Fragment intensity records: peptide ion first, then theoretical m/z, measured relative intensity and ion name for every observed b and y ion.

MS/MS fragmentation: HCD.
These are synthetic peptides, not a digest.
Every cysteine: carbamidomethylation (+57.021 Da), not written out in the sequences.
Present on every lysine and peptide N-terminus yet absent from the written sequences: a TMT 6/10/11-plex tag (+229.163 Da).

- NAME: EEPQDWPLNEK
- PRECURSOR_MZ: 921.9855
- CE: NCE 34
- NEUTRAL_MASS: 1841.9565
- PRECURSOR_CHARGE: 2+
Ion m/z, I(rel), Ion
359.213, 0.37, b1+
376.276, 0.32, y1+
415.253, 0.01, y5++
488.255, 0.84, b2+
505.318, 0.16, y2+
585.308, 0.05, b3+
619.361, 0.21, y3+
678.361, 0.02, y9++
713.367, 0.08, b4+
732.445, 0.06, y4+
828.394, 1.00, b5+
1014.473, 0.18, b6+
1015.577, 0.44, y6+
1111.526, 0.02, b7+
1130.604, 0.06, y7+
1224.610, 0.03, b8+
1258.663, 0.01, y8+
1338.653, 0.04, b9+
1355.716, 0.16, y9+
1467.695, 0.03, b10+
1484.758, 0.02, y10+

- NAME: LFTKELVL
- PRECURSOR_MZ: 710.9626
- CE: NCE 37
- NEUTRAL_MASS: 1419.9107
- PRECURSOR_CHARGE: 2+
Ion m/z, I(rel), Ion
231.170, 0.07, y2+
343.254, 0.37, b1+
344.254, 0.05, y3+
474.818, 0.13, b4++
490.323, 0.14, b2+
539.339, 0.94, b5++
539.839, 0.50, y7++
591.370, 0.07, b3+
595.881, 1.00, b6++
645.415, 0.61, b7++
830.555, 0.05, y5+
931.603, 0.07, y6+
1077.671, 0.02, b5+
1078.671, 0.14, y7+

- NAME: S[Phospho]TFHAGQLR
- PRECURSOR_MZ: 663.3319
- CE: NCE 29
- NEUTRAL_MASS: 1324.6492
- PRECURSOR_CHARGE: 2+
Ion m/z, I(rel), Ion
175.119, 1.00, y1+
288.203, 0.18, y2+
341.193, 0.04, y6++
391.675, 0.07, b4++
397.169, 0.69, b1+
416.262, 0.05, y3+
455.705, 0.04, b6++
473.283, 0.43, y4+
498.216, 0.07, b2+
519.734, 0.25, b7++
544.320, 0.56, y5+
576.276, 0.17, b8++
645.285, 0.29, b3+
681.379, 0.52, y6+
782.344, 0.20, b4+
828.448, 0.37, y7+
853.381, 0.13, b5+
929.495, 0.58, y8+
1151.545, 0.13, b8+

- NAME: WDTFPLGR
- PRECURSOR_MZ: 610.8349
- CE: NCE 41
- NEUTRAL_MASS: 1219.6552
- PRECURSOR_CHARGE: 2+
Ion m/z, I(rel), Ion
175.119, 0.65, y1+
232.140, 0.07, y2+
416.250, 0.15, b1+
442.277, 0.35, y4+
531.276, 0.75, b2+
589.346, 0.19, y5+
632.324, 0.60, b3+
690.393, 1.00, y6+
779.393, 0.83, b4+
805.420, 0.28, y7+
1046.551, 0.06, b7+

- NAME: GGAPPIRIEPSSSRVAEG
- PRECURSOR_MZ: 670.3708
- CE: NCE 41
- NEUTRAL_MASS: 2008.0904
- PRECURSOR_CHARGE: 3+
Ion m/z, I(rel), Ion
205.082, 0.03, y2+
287.192, 0.07, b1+
344.213, 0.10, b2+
415.250, 1.00, b3+
439.774, 0.22, b7++
496.316, 0.05, b8++
512.303, 0.19, b4+
531.289, 0.05, y5+
560.837, 0.30, b9++
652.880, 0.10, b11++
696.396, 0.07, b12++
722.440, 0.08, b6+
739.912, 0.10, b13++
792.385, 0.04, y8+
797.931, 0.08, y15++
889.437, 0.56, y9+
1018.480, 0.10, y10+
1131.564, 0.11, y11+

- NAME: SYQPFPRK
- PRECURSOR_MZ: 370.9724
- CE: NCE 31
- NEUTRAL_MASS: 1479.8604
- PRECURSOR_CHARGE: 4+
Ion m/z, I(rel), Ion
291.855, 0.03, y5+++
315.218, 0.14, y3++
376.276, 0.09, y1+
388.753, 0.10, y4++
437.279, 1.00, y5++
480.266, 0.62, b2+
501.308, 0.17, y6++
608.324, 0.02, b3+

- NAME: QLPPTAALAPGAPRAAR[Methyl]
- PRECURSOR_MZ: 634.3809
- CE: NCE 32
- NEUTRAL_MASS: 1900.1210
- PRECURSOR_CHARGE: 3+
Ion m/z, I(rel), Ion
189.135, 0.21, y1+
358.229, 0.38, b1+
405.241, 0.28, y8++
440.759, 0.10, y9++
471.313, 0.51, b2+
497.301, 0.05, y10++
532.820, 0.04, y11++
618.862, 0.11, y13++
667.389, 0.15, y14++
712.421, 0.02, y7+
715.915, 1.00, y15++
766.466, 0.03, b5+
772.457, 0.23, y16++
785.967, 0.02, b14++
809.474, 0.26, y8+
837.503, 0.07, b6+
857.004, 0.10, b16++
880.511, 0.07, y9+
908.540, 0.18, b7+
1021.624, 0.04, b8+
1092.661, 0.06, b9+

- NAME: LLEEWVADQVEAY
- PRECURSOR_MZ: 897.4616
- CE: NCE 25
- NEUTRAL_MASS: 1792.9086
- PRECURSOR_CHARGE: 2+
Ion m/z, I(rel), Ion
182.081, 0.39, y1+
253.118, 0.22, y2+
343.254, 0.09, b1+
382.161, 0.13, y3+
456.338, 0.06, b2+
481.229, 0.06, y4+
585.381, 0.10, b3+
609.288, 0.01, y5+
714.424, 0.28, b4+
795.352, 0.01, y7+
900.503, 0.72, b5+
999.571, 1.00, b6+
1070.608, 0.46, b7+
1185.635, 0.28, b8+
1313.694, 0.25, b9+
1412.762, 0.13, b10+
1541.805, 0.01, b11+

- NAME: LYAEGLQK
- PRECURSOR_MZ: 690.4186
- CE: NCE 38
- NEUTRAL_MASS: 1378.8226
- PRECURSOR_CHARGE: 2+
Ion m/z, I(rel), Ion
343.254, 1.00, b1+
376.276, 0.62, y1+
504.334, 0.47, y2+
506.318, 0.60, b2+
577.355, 0.43, b3+
617.418, 0.14, y3+
674.440, 0.63, y4+
706.397, 0.46, b4+
763.419, 0.35, b5+
803.482, 0.33, y5+
874.520, 0.39, y6+
876.503, 0.27, b6+
1004.561, 0.18, b7+
1037.583, 0.54, y7+

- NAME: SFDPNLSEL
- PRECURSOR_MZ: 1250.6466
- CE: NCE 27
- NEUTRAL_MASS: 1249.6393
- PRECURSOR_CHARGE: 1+
Ion m/z, I(rel), Ion
317.202, 0.03, b1+
464.271, 0.05, b2+
579.298, 1.00, b3+
672.356, 0.07, y6+
676.350, 0.01, b4+
787.383, 0.01, y7+
790.393, 0.07, b5+
903.477, 0.15, b6+
990.509, 0.08, b7+
1119.552, 0.13, b8+

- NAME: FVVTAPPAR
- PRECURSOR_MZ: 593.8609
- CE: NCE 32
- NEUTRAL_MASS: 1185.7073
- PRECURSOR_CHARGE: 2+
Ion m/z, I(rel), Ion
175.119, 0.62, y1+
246.156, 0.02, y2+
343.209, 0.04, y3+
377.239, 0.61, b1+
440.262, 0.40, y4+
476.307, 0.51, b2+
511.299, 0.15, y5+
575.375, 0.37, b3+
612.346, 0.36, y6+
676.423, 0.50, b4+
711.415, 0.51, y7+
747.460, 1.00, b5+
810.483, 0.61, y8+
844.513, 0.04, b6+
1012.603, 0.13, b8+

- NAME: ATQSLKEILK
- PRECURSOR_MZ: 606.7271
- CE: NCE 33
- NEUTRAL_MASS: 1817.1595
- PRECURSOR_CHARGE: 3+
Ion m/z, I(rel), Ion
301.207, 0.79, b1+
376.276, 1.00, y1+
402.255, 0.29, b2+
489.360, 0.82, y2+
544.347, 0.98, b6++
544.876, 0.73, y5++
602.444, 0.29, y3+
608.869, 0.68, b7++
617.346, 0.11, b4+
644.934, 0.23, y7++
665.411, 0.48, b8++
708.963, 0.17, y8++
721.953, 0.29, b9++
731.486, 0.20, y4+
759.487, 0.40, y9++